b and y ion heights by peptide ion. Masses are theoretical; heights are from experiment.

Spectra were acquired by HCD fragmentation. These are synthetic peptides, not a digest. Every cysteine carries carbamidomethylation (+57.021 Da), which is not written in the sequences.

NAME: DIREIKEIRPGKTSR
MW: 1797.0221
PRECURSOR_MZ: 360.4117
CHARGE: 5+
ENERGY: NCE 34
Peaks
175.119: 52 <y1>
182.103: 8 <y3²⁺>
193.113: 3 <b3²⁺>
229.118: 4 <b2>
246.150: 2 <y4²⁺>
257.635: 3 <b4²⁺>
262.151: 100 <y2>
305.523: 16 <y8³⁺>
323.188: 18 <y6²⁺>
348.537: 5 <y9³⁺>
363.199: 64 <y3>
378.224: 4 <b6²⁺>
385.219: 46 <b3>
391.235: 21 <y10³⁺>
401.238: 18 <y7²⁺>
428.930: 2 <y11³⁺>
436.586: 6 <b11³⁺>
442.745: 6 <b7²⁺>
457.780: 61 <y8²⁺>
479.284: 3 <b12³⁺>
491.294: 4 <y4>
514.262: 36 <b4>
522.301: 82 <y9²⁺>
548.315: 6 <y5>
577.338: 3 <b9²⁺>
586.349: 11 <y10²⁺>
627.346: 9 <b5>
645.368: 12 <y6>
755.441: 2 <b6>

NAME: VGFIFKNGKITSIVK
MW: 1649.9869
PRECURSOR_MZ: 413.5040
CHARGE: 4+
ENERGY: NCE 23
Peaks
147.113: 3 <y1>
157.097: 24 <b2>
223.652: 8 <y4²⁺>
246.181: 2 <y2>
304.166: 3 <b3>
363.233: 7 <y10³⁺>
394.766: 15 <y7²⁺>
412.255: 14 <y11³⁺>
423.276: 18 <y8²⁺>
446.297: 44 <y4>
449.950: 29 <y12³⁺>
480.298: 17 <y9²⁺>
498.973: 20 <y13³⁺>
517.980: 100 <y14³⁺>
544.345: 12 <y10²⁺>
547.345: 9 <y5>
617.880: 37 <y11²⁺>
660.429: 5 <y6>
674.422: 11 <y12²⁺>

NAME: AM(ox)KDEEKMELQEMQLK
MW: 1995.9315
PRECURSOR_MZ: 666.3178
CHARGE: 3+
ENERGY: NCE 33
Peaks
147.113: 63 <y1>
219.080: 40 <b2>
260.197: 44 <y2>
347.175: 8 <b3>
388.255: 17 <y3>
388.702: 3 <y6²⁺>
424.695: 7 <b7²⁺>
445.244: 6 <y7²⁺>
462.202: 13 <b4>
490.215: 14 <b8²⁺>
519.296: 41 <y4>
575.286: 3 <y9²⁺>
591.244: 13 <b5>
611.278: 12 <b10²⁺>
639.333: 36 <y10²⁺>
648.339: 57 <y5>
675.307: 8 <b11²⁺>
703.855: 11 <y11²⁺>
720.287: 21 <b6>
739.829: 19 <b12²⁺>
768.376: 30 <y12²⁺>
776.397: 68 <y6>
805.349: 9 <b13²⁺>
825.889: 60 <y13²⁺>
869.378: 9 <b14²⁺>
889.481: 68 <y7>
889.937: 100 <y14²⁺>
963.454: 3 <y15²⁺>
979.422: 3 <b8>
1018.524: 66 <y8>
1108.465: 5 <b9>
1149.564: 33 <y9>
1277.659: 8 <y10>

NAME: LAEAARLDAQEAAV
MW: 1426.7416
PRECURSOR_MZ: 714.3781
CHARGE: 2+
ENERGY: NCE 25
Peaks
118.086: 6 <y1>
185.128: 11 <b2>
189.123: 23 <y2>
260.160: 6 <y3>
314.171: 6 <b3>
385.208: 4 <b4>
389.203: 7 <y4>
456.245: 4 <b5>
517.262: 3 <y5>
520.280: 24 <b10²⁺>
584.801: 100 <b11²⁺>
612.346: 6 <b6>
620.320: 71 <b12²⁺>
655.839: 23 <b13²⁺>
725.430: 4 <b7>
840.457: 12 <b8>
911.495: 13 <b9>
1039.553: 18 <b10>
1043.548: 3 <y10>
1114.585: 3 <y11>
1168.596: 16 <b11>
1239.633: 19 <b12>
1243.628: 3 <y12>

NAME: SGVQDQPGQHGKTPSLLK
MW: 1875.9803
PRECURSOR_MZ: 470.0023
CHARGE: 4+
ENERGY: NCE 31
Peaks
145.061: 6 <b2>
147.113: 12 <y1>
244.129: 11 <b3>
260.197: 7 <y2>
279.186: 4 <y5²⁺>
372.188: 6 <b4>
373.281: 2 <y3>
421.579: 16 <y12³⁺>
460.313: 2 <y4>
464.265: 3 <y13³⁺>
487.215: 7 <b5>
490.798: 10 <y9²⁺>
545.293: 3 <y15³⁺>
554.827: 2 <y10²⁺>
557.366: 13 <y5>
583.338: 14 <y11²⁺>
631.864: 100 <y12²⁺>
658.413: 5 <y6>
753.407: 9 <y14²⁺>
817.436: 2 <y15²⁺>
843.530: 7 <y8>
980.589: 4 <y9>

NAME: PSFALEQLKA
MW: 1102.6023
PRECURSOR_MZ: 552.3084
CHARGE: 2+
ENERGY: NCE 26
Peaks
185.092: 61 <b2>
218.150: 31 <y2>
331.234: 9 <y3>
332.160: 22 <b3>
403.198: 32 <b4>
459.293: 12 <y4>
460.266: 6 <y8²⁺>
503.782: 3 <y9²⁺>
507.785: 3 <b9²⁺>
516.282: 18 <b5>
588.335: 29 <y5>
645.324: 16 <b6>
701.419: 43 <y6>
772.456: 55 <y7>
773.383: 19 <b7>
886.467: 36 <b8>
919.525: 100 <y8>
1006.557: 100 <y9>

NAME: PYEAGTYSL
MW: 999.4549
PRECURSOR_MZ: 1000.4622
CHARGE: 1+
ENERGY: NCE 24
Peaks
261.123: 14 <b2>
382.197: 7 <y3>
390.166: 42 <b3>
461.203: 57 <b4>
518.225: 27 <b5>
540.266: 4 <y5>
611.304: 38 <y6>
619.272: 68 <b6>
740.346: 25 <y7>
782.336: 100 <b7>
869.368: 63 <b8>
903.409: 7 <y8>

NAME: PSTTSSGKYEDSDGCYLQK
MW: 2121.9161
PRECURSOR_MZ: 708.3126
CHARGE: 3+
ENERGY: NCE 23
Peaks
185.092: 29 <b2>
577.254: 29 <b11²⁺>
678.284: 14 <b13²⁺>
768.371: 14 <y6>
825.359: 29 <y14²⁺>
868.875: 43 <y15²⁺>
919.399: 43 <y16²⁺>
969.923: 100 <y17²⁺>
970.430: 86 <y8>
1013.439: 71 <y18²⁺>

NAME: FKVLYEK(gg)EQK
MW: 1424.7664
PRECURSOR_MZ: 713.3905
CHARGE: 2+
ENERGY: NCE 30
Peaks
147.113: 9 <y1>
275.171: 7 <y2>
276.171: 75 <b2>
375.239: 57 <b3>
404.214: 9 <y3>
488.323: 16 <b4>
575.809: 4 <y8²⁺>
639.856: 28 <y9²⁺>
646.352: 23 <y4>
651.386: 6 <b5>
775.394: 30 <y5>
780.429: 4 <b6>
938.458: 84 <y6>
1022.567: 5 <b7>
1051.542: 91 <y7>
1150.610: 100 <y8>
1151.609: 73 <b8>
1279.668: 5 <b9>

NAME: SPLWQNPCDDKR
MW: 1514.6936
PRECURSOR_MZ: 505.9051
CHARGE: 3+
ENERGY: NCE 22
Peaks
152.111: 7 <y2²⁺>
185.092: 22 <b2>
298.176: 18 <b3>
303.214: 8 <y2>
395.679: 24 <y6²⁺>
452.701: 12 <y7²⁺>
484.255: 8 <b4>
516.730: 36 <y8²⁺>
533.268: 6 <y4>
609.770: 100 <y9²⁺>
612.314: 5 <b5>
666.312: 89 <y10²⁺>
693.298: 2 <y5>
714.838: 4 <y11²⁺>
726.357: 7 <b6>
790.351: 10 <y6>
904.394: 5 <y7>
1213.494: 4 <b10>

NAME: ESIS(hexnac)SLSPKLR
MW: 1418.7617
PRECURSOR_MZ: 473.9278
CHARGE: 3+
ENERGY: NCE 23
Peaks
175.119: 34 <y1>
217.082: 56 <b2>
288.203: 6 <y2>
330.166: 20 <b3>
400.753: 47 <y7²⁺>
513.351: 96 <y4>
602.351: 31 <y9²⁺>
713.467: 77 <y6>
800.499: 100 <y7>